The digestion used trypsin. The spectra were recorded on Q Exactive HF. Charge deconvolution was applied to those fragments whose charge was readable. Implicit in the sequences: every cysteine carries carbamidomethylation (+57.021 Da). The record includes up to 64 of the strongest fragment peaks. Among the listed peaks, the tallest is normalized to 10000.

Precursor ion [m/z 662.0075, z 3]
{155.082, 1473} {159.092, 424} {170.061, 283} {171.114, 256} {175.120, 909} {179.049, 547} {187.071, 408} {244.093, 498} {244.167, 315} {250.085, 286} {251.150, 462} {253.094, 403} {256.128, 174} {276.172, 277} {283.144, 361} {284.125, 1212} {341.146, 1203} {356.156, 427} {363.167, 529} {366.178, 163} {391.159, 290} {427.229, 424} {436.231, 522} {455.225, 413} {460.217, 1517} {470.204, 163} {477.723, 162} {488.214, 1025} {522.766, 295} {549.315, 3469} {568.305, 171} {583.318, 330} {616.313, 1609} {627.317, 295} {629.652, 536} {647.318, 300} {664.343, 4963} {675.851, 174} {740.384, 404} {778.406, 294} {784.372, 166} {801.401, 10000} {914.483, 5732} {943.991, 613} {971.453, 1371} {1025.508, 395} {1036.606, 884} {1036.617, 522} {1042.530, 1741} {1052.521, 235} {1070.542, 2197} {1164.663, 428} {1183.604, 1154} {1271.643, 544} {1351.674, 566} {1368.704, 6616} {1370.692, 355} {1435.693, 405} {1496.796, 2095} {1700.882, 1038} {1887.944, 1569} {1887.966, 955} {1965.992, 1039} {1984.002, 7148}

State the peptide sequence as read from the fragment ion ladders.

Neutral mass 1983.001 Da (precursor m/z 662.0075, 3+).

y series (read from the C-terminus; start 19.018, water plus a proton):
y1 175.120: +156.102 = R
y3 436.231: +261.111 = a gap (could be F + N, in either order)
y4 549.315: +113.084 = L/I
y5 664.343: +115.028 = D
y6 801.401: +137.058 = H
y7 914.483: +113.082 = L/I
y? 1271.643: +357.160 = residues left unassigned
y? 1368.704: +97.061 = P
y? 1496.796: +128.092 = K
y? 1700.882: +204.086 = a gap (could be F + G, in either order)
The whole peptide (MH+) lies 283.13 above the last y ion, matching a gap (could be P + W, in either order)

b series from the N-terminal end, starting value H+ (1.007):
b2 155.082: +154.075 = a gap (could be G + P, in either order)
b3 284.125: +129.043 = E
b4 341.146: +57.021 = G
b5 488.214: +147.068 = F
b6 616.313: +128.099 = K
b? 971.453: +355.140 = residues left unassigned
b? 1183.604: +212.151 = a gap (could be L/I + V, in either order)
b? 1435.693: +252.089 = a gap (could be D + H, in either order)

Given the precursor mass, the b ion at 971.453 and the y ion at 1271.643 break bonds that are 258.08 apart: perhaps E + E
Given the precursor mass, the b ion at 971.453 and the y ion at 914.483 break bonds that are 99.08 apart: V

Combined: [154.075 Da]EGFKP[258.08 Da]VLHDL[261.111 Da]R. These steps give only the mass of each gap. L = Leu or Ile.

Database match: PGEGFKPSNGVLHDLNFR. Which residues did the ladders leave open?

154.075: PG, 154.074 by calculation
258.08: SNG, 258.096 by calculation
261.111: NF, 261.111 by calculation
The peptide's calculated mass is 1982.996 Da.

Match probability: 99%
Peak annotations: {"y6": 801.40, "parent": 1984.00, "y12": 1368.70, "y7": 914.48, "y5": 664.34, "y4": 549.32, "b11": 1070.54, "y13": 1496.80, "a11": 1042.53, "b6": 616.31, "a5": 460.22, "b2": 155.08, "b10": 971.45, "b3": 284.13, "b4": 341.15, "b12": 1183.60, "y15": 1700.88, "b5": 488.21, "y1": 175.12, "y17^2": 943.99, "y12-NH3": 1351.67, "y11": 1271.64, "y17^3": 629.65, "y3": 436.23, "GEG internal": 244.09, "LH internal": 251.15, "PSNG internal": 356.16, "KPSN internal": 427.23, "PSNGV internal": 455.23, "GE internal": 187.07, "b14": 1435.69, "y13-NH3^2": 740.38, "HD internal": 253.09, "y5-NH3": 647.32, "y11-H2O^2": 627.32, "GEGF internal": 391.16, "FK internal": 276.17, "b11-H2O": 1052.52, "y12-H2O^2": 675.85, "a3": 256.13, "y6-NH3": 784.37, "LHD internal": 366.18, "b5-H2O": 470.20, "b10-NH3^2": 477.72}